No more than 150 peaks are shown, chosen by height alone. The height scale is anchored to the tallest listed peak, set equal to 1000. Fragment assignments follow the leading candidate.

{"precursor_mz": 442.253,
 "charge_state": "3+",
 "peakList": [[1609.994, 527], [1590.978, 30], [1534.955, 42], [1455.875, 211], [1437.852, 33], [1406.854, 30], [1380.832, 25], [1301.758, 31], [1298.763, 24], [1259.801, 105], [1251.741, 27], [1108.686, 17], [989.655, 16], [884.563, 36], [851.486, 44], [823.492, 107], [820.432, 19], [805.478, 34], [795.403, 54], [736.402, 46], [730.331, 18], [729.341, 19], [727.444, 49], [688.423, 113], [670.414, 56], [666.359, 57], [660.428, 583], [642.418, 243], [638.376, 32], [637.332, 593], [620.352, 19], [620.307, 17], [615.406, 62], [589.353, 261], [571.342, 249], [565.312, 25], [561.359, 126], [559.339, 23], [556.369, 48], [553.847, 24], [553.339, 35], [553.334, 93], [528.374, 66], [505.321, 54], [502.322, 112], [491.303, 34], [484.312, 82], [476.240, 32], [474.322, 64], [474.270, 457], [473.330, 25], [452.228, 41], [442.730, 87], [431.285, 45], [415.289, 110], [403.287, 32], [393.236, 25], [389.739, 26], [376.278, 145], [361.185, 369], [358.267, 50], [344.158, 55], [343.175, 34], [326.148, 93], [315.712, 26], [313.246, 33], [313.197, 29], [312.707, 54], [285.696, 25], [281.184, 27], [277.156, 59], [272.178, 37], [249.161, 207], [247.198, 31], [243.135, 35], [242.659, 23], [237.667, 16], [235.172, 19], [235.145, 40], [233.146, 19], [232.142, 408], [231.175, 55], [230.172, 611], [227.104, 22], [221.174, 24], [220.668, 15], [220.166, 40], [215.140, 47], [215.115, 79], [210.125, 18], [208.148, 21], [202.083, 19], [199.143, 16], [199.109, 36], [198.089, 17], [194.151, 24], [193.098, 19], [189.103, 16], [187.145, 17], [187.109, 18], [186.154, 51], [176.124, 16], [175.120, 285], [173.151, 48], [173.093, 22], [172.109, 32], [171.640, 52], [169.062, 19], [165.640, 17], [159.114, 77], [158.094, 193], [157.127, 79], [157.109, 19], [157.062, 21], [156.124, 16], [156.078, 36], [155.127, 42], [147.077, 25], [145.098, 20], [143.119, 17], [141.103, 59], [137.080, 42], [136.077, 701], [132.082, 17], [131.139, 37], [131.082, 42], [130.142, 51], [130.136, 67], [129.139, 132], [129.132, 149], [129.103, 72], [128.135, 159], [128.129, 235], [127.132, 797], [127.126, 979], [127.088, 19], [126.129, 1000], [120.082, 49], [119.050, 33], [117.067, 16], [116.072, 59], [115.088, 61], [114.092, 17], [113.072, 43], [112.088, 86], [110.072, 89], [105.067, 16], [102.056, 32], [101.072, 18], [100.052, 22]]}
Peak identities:
175.12  y1 +R
232.14  y2 +G
361.19  y3 +E
474.27  y4 +I
637.33  y5 +Y
736.40  y6 +V
415.29  b2 +K(tmt)G
208.15  b2^2
502.32  b3 +S
589.35  b4 +S
688.42  b5 +V
851.49  b6 +Y
157.11  y1-H2O
158.09  y1-NH3
215.12  y2-NH3
343.18  y3-H2O
344.16  y3-NH3
620.31  y5-NH3
199.14  b2-H2O^2
484.31  b3-H2O
242.66  b3-H2O^2
571.34  b4-H2O
670.41  b5-H2O
474.32  a3
561.36  a4
660.43  a5
823.49  a6
159.11  internal SV-CO
187.11  internal SV
215.14  internal IE-CO
243.14  internal IE
249.16  internal YI-CO
277.16  internal YI
102.06  imm(E)
112.09  imm(R-NH3)
136.08  imm(Y)
230.17  whole tag
126.13  tag reporter
127.13  tag reporter
127.13  tag reporter
128.13  tag reporter
128.14  tag reporter
129.13  tag reporter
129.14  tag reporter
130.14  tag reporter
130.14  tag reporter
131.14  tag reporter
137.08  imm(Y) iso1
176.12  y1 iso1
231.18  whole tag iso1
233.15  y2 iso1
Candidate: K(tmt)GSSVYIEGR
Chance of being right: 0.95
Mods: a TMT 6/10/11-plex tag on K1
Elemental formula: C55[13C]4H98N15[15N]O18
Monoisotopic mass: 1323.7350 Da
Share of listed intensity explained: 69%
Bonds covered: 8 of 9
From protein: Single-stranded DNA-binding protein (ssb, P59927)
Residues: 72-81
Organism: Cupriavidus necator
Neutral mass: 1323.737 Da
Residues whose order the peaks leave open: K1-G2

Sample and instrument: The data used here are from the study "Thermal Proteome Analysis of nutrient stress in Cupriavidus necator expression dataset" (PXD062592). organism=Cupriavidus necator H16. The sample: strain: H16; material: cells. The proteins were cleaved with trypsin. Instrument of acquisition: Q Exactive. Charge deconvolution was applied to those fragments whose charge was readable.